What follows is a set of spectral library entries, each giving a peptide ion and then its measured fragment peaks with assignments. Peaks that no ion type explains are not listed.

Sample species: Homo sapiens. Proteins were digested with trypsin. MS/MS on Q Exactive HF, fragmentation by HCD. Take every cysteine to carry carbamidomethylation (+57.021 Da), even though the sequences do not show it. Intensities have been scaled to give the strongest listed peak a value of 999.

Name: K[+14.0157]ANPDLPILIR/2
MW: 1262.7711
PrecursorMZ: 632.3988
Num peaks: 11
115.124 266 a1
175.120 999 y1
197.130 252 b2-NH3
214.158 213 b2
311.177 270 b3-NH3
328.200 299 b3
540.280 328 b5
724.520 630 y6
936.578 765 y8
1050.625 286 y9
1121.669 236 y10
Conf.: 0.90